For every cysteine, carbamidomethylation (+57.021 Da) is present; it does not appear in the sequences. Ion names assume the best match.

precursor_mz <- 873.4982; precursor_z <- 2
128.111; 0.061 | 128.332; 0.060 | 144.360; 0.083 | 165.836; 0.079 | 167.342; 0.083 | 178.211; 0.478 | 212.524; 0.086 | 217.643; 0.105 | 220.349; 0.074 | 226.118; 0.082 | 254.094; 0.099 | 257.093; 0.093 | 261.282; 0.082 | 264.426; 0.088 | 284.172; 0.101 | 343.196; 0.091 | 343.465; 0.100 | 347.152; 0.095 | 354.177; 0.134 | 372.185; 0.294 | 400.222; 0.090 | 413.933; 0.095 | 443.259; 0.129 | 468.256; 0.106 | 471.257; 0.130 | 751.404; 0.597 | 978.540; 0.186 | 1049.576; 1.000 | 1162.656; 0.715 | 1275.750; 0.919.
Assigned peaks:
ion	m/z
y2 +HK	284.172
y6	751.404
y8 +NL	978.540
y9 +A	1049.576
y10 +L	1162.656
y11 +L	1275.750
b5	372.185
b6 +V	471.257
b3-18	226.118
b5-18	354.177
a6	443.259
Candidates, best first:
1) ATAGAVLLANLPQELHK	fairly high, 90%
PTMs: none
Theoretical neutral mass: 1744.9836 Da
Error: -1.0 ppm
Intensity explained: 68%
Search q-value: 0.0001
From protein: NOC3-like protein (LOC113501745, A0A7E5WDL3)
Residues: 725-741
Neutral mass: 1744.982 Da

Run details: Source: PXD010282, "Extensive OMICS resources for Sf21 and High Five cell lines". Organisms in this study: Spodoptera frugiperda and Trichoplusia ni. Sample details: strain: High Five; material: cells; extract: tryptic peptides, high pH reversed-phase prefractionated; method: MaxQuant Andromeda peak list, HCD FTMS. Peptides were produced with trypsin as the protease. Where isotope peaks gave a fragment's charge, it was converted to its singly charged m/z.